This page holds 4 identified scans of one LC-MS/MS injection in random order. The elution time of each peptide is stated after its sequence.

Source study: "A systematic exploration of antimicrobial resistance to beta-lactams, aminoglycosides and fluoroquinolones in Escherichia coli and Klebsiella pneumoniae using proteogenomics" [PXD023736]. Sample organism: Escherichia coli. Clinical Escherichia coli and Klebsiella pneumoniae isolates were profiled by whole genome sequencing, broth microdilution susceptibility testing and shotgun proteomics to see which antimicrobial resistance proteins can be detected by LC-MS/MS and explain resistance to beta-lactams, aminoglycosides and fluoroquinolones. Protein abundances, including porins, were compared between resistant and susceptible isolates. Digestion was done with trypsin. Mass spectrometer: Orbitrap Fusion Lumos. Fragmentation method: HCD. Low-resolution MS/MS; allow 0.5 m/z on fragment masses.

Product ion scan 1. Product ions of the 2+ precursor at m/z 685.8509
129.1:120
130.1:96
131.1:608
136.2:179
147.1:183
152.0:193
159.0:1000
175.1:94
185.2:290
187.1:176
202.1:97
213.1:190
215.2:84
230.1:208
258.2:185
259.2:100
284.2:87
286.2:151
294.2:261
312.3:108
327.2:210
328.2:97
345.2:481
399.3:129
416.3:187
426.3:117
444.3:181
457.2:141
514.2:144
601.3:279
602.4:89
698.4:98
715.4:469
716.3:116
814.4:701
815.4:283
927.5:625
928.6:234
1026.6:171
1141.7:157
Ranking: {"SAADVIVNSGYFK": 0.99}
Fragment matches:
159.0,b2
814.4,y7
927.5,y8
131.1,a2
345.2,b4
715.4,y6
815.4,y7 iso1
601.3,y5
294.2,y2
928.6,y8 iso1
327.2,b4-18
230.1,b3
213.1,b3-17
416.3,a5
147.1,y1
444.3,b5
136.2,Imm-Y
1026.6,y9
1141.7,y10
514.2,y4
457.2,y3
129.1,y1-18
426.3,b5-18
716.3,y6 iso1
698.4,y6-17
202.1,a3
602.4,y5 iso1
Eluted at 41.4 min

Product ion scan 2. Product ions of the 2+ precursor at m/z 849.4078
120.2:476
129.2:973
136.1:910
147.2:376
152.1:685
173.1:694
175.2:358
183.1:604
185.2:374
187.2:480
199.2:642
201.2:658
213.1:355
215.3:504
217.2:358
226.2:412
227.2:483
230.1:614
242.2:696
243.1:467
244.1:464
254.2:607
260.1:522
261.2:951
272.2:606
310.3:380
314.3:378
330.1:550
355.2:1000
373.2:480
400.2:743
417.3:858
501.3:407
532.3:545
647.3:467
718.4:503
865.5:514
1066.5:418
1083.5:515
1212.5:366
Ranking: {"LSATLESMFADDGVNK": 0.99}
Fragment matches:
355.2,b4-18
129.2,y1-18
261.2,y2
417.3,y4
173.1,a2
201.2,b2
254.2,b3-18
272.2,b3
532.3,y5
1083.5,y10
865.5,y8
718.4,y7
373.2,b4
120.2,Imm-F
647.3,y6
147.2,y1
1212.5,y11
Eluted at 49.5 min

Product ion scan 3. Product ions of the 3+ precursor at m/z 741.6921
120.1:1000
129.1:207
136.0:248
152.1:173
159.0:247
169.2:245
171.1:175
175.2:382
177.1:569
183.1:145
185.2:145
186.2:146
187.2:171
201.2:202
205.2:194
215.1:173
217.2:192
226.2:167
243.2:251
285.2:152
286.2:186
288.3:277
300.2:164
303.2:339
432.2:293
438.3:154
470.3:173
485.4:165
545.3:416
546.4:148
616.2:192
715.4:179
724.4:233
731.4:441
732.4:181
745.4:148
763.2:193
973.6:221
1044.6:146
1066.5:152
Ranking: {"GFFGC(cam)NHFVLANQWLEQR": 0.99}
Fragment matches:
120.1,Imm-F
177.1,a2
731.4,y5
545.3,y4
175.2,y1
303.2,y2
432.2,y3
159.0,Imm-W
973.6,y7
205.2,b2 or b4^2
286.2,y2-17
732.4,y5 iso1
152.1,y2^2
285.2,y2-18 or b5^2
1066.5,b9
546.4,y4 iso1
1044.6,y8
Eluted at 58.0 min

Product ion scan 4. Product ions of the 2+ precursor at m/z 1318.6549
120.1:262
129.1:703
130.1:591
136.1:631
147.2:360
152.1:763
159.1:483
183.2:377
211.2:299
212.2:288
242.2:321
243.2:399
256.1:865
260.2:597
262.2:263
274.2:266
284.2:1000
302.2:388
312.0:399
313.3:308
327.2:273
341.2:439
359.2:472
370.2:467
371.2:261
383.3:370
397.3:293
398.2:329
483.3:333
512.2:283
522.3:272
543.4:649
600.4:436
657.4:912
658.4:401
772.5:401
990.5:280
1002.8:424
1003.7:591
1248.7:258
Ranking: {"DWGYQLAREEFGGELIDGGPWLK": 0.90}
Fragment matches:
284.2,b2-18
657.4,y6
129.1,y1-18
543.4,y4
136.1,Imm-Y
260.2,y2
159.1,Imm-W
359.2,b3
341.2,b3-18
600.4,y5
658.4,y6 iso1
772.5,y7
302.2,b2
147.2,y1
242.2,y2-18
990.5,b8
522.3,b4
274.2,a2
120.1,Imm-F
1248.7,b10
Eluted at 73.8 min